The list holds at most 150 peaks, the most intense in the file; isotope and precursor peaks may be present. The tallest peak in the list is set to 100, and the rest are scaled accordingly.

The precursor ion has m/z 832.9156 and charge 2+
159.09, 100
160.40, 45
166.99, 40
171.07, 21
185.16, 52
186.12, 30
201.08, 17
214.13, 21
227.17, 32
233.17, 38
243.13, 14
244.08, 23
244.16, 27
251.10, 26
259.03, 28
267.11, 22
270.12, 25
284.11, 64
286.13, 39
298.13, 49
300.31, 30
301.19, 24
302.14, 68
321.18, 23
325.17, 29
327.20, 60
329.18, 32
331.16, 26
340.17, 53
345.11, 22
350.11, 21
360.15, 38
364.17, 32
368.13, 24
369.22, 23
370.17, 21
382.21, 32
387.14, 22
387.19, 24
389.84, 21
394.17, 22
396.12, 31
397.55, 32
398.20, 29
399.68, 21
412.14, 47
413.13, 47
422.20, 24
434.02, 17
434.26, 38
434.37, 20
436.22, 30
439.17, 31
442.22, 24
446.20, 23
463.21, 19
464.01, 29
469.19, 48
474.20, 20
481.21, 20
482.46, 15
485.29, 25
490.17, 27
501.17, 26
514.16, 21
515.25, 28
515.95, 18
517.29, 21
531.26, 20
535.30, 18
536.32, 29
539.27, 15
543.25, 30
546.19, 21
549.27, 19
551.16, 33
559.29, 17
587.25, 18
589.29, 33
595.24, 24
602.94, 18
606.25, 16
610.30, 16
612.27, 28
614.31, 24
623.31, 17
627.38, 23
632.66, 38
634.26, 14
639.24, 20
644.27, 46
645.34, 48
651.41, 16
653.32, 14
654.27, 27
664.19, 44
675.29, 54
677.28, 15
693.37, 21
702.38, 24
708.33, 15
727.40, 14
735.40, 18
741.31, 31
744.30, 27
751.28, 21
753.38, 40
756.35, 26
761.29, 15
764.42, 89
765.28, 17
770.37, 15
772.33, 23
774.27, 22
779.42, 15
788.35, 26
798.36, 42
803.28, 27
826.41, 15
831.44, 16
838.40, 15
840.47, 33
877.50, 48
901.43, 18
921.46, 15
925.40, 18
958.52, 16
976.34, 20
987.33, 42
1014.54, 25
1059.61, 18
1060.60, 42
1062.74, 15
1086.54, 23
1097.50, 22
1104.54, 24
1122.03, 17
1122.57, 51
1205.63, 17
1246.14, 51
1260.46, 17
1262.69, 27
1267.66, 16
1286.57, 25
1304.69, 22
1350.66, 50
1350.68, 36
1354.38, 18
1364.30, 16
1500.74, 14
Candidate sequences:
- WQDLMNIAGTTLSSK 0.45
Peak assignments:
159.09: imm W
434.26: y4
517.29: y5-18
543.25: b4
693.37: y7
764.42: y8
788.35: b6
877.50: y9
901.43: b7
1122.57: y11
1350.68: y13

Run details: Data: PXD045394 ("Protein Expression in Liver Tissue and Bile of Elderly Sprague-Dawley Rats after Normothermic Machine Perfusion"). organism=Rattus norvegicus. Sample conditions: strain: Sprague-Dawley; material: liver tissue. The protease used was trypsin. Spectra from impact II.